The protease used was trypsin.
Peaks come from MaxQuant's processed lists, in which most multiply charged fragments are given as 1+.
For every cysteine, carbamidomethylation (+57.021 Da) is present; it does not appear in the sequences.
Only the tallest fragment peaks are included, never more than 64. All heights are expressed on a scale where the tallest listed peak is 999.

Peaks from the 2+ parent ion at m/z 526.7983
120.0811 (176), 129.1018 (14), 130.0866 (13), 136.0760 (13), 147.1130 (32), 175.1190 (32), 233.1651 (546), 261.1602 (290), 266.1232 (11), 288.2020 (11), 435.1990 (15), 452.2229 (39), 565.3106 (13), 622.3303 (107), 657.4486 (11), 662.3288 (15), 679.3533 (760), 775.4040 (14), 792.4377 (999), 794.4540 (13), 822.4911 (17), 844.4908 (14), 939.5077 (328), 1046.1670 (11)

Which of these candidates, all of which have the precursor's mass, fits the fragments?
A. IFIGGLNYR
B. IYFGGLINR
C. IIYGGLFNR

A
Matched fragment ions of the b and y series: 8 for A, 2 for B and 2 for C.

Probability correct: 99%
Fragment ions:
  175.1190 y1
  452.2229 y3
  565.3106 y4
  622.3303 y5
  679.3533 y6
  792.4377 y7
  939.5077 y8
  261.1602 b2
  435.1990 y3-NH3
  662.3288 y6-NH3
  775.4040 y7-NH3
  233.1651 a2
  120.0811 immonium F
  136.0760 immonium Y